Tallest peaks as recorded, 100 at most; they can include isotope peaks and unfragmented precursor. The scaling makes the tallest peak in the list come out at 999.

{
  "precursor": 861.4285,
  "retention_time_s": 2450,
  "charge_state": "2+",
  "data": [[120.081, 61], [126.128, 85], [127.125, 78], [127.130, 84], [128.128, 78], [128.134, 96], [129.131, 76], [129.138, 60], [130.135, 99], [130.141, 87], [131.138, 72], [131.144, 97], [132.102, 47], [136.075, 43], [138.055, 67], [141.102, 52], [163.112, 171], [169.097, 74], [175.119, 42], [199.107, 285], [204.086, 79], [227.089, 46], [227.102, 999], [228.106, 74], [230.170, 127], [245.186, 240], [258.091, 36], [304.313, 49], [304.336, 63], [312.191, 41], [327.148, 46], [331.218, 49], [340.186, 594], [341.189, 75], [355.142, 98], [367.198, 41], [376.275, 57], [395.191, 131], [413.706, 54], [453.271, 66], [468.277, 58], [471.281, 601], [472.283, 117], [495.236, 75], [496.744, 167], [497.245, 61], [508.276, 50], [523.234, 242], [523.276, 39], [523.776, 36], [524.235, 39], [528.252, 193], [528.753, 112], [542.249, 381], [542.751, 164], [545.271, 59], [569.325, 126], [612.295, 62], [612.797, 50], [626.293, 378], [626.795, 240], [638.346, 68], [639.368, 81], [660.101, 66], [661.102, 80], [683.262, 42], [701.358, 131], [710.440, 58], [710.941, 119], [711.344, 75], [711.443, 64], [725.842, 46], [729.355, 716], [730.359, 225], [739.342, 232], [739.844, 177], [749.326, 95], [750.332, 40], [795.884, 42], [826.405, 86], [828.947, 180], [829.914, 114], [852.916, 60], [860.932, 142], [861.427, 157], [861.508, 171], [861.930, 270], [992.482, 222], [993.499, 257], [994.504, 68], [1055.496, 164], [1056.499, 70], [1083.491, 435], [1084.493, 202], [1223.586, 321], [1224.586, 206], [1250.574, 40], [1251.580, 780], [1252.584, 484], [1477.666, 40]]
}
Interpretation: (tmt)-THTC(cam)PPC(cam)PAPELL 99%
Molecular formula: C72[13C]4H121N18[15N]O22S2 | Backbone bonds with an ion: 9 of 12 | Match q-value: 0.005 | Peptide ends: one end was not made by the enzyme | Stretches of unproven order: P6-C7, P8-A9, P10-E11
Fragment matches:
- 126.128: reporter ion
- 127.125: reporter ion
- 127.130: reporter ion
- 128.128: reporter ion
- 128.134: reporter ion
- 129.131: reporter ion
- 129.138: reporter ion
- 130.135: reporter ion
- 130.141: reporter ion
- 131.138: reporter ion
- 131.144: reporter ion
- 132.102: y1
- 141.102: internal PA-CO
- 169.097: internal PA
- 199.107: internal PE-CO
- 227.102: internal PE
- 228.106: internal PE 13C
- 230.170: whole tag
- 245.186: y2
- 258.091: internal C(cam)P
- 331.218: b1
- 340.186: internal PEL
- 341.189: internal PEL 13C
- 355.142: internal C(cam)PP
- 395.191: internal PAPE
- 453.271: y4-H2O
- 468.277: b2
- 471.281: y4
- 472.283: y4 13C
- 508.276: internal PAPEL
- 523.234: internal PPC(cam)PA
- 524.235: internal PPC(cam)PA 13C
- 542.249: b7^2
- 542.751: b7^2 13C
- 569.325: b3
- 626.293: b9^2
- 626.795: b9^2 13C
- 639.368: y6
- 701.358: a4
- 711.344: b4-H2O
- 729.355: b4
- 730.359: b4 13C
- 739.342: b11^2
- 739.844: b11^2 13C
- 795.884: b12^2
- 826.405: b5
- 852.916: parent-NH3^2
- 861.427: parent^2
- 861.930: parent^2 13C
- 993.499: y9
- 994.504: y9 13C
- 1055.496: a7
- 1056.499: a7 13C
- 1083.491: b7
- 1084.493: b7 13C
- 1223.586: a9
- 1224.586: a9 13C
- 1251.580: b9
- 1252.584: b9 13C
- 1477.666: b11

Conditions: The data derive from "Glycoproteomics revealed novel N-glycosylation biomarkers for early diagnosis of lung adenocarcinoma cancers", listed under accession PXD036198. Sampled organism(s): Homo sapiens. The sample was digested using trypsin. The spectra come from Q Exactive HF, and fragmentation was by HCD.